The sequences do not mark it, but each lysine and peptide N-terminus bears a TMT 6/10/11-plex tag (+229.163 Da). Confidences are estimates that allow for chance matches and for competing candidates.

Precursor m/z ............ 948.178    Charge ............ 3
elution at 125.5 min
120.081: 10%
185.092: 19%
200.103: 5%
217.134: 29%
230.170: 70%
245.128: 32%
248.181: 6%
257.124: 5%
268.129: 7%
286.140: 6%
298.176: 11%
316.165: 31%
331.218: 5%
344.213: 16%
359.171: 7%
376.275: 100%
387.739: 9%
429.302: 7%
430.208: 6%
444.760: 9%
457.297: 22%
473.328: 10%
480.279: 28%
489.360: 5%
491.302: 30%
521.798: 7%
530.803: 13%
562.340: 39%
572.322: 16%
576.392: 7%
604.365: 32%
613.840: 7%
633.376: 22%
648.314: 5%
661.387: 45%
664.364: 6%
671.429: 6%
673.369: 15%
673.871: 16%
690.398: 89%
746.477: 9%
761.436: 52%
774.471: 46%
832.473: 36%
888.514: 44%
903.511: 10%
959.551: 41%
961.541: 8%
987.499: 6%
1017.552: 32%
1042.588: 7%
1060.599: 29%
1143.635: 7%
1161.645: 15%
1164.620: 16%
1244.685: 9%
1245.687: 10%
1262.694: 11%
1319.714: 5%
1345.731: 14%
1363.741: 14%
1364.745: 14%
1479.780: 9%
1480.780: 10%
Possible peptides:
1) NLFGLNATTTTPFAFGGAAAGAADK: very high
Modified residues: only the fixed ones; Elemental formula: C123[13C]8H202N30[15N]2O38; Theoretical neutral mass: 2841.5067 Da; Matched intensity: 82%; Cleavages seen: 21 of 24; Source protein: LD43047p (Dmel\CG14712, Q9VGL0); Residues: 871-895; Neutral mass: 2841.512 Da; Order not fixed by the main ion series: P12-A14
Interpreted peaks:
120.081	immonium F
200.103	int(GAA)
217.134	int(PF-28)
230.170	cleaved tag
245.128	int(PF)
257.124	int(GGAA)
316.165	int(PFA)
344.213	b1
376.275	y1
429.302	a2
457.297	b2
491.302	y2
562.340	y3
604.365	b3
633.376	y4
661.387	b4
673.369	y5-17
690.398	y5
746.477	a5
761.436	y6
774.471	b5
832.473	y7
888.514	b6
903.511	y8
959.551	b7
1017.552	y10
1042.588	b8-18
1060.599	b8
1143.635	b9-18
1161.645	b9
1164.620	y11
1244.685	b10-18
1245.687	b10-18 13C
1262.694	b10
1345.731	b11-18
1363.741	b11
1364.745	b11 13C
1479.780	y14
1480.780	y14 13C

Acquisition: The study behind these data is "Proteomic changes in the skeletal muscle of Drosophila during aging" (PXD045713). This one is from Drosophila melanogaster. The sample: run type: fraction series; strain: w1118; material: thorax (skeletal muscle), male; mixed conditions: age 1 week and 8 weeks; fraction: 15. Peptides were generated by digestion with trypsin. How were the spectra acquired? On Orbitrap Fusion, using HCD.